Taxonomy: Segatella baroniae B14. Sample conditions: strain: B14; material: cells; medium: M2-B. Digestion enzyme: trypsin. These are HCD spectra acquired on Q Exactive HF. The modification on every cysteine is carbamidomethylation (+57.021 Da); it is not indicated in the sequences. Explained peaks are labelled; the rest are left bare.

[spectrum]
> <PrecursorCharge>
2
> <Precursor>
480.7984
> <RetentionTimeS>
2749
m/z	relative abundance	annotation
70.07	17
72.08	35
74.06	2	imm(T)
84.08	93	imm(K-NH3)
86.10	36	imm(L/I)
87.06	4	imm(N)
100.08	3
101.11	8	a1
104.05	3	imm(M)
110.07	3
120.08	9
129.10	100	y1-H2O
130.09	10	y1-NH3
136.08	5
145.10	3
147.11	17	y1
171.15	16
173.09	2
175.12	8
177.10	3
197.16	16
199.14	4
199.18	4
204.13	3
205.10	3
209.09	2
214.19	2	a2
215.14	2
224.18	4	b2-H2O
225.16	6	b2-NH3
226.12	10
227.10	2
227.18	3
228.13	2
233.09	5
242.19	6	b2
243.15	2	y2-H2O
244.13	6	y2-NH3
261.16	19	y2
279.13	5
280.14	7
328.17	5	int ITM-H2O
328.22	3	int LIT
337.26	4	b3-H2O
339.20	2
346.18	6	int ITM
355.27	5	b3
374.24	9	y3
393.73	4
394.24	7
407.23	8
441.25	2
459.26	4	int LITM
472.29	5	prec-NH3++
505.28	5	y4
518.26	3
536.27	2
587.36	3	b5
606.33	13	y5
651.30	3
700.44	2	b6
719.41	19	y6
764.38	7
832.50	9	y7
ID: KLITMLNK
Chance of being right: 99%
Runners-up: n/a
Modifications: none | Elemental formula: C43H81N11O11S | Mass error: -1.6 ppm | Intensity explained: 66% | Bonds covered: 7 of 7 | Protein match: Arabinogalactan endo-beta-1,4-galactanase (PBR_0327, D8DXX8) | Taxon: Segatella baroniae | Neutral mass: 959.582 Da | Residues whose order the peaks leave open: none
Probably mixed in: VVIDEPYK/2 at m/z 481.76, with b2 199.14, y3 407.23, y4 536.27, y5 651.30, y6 764.38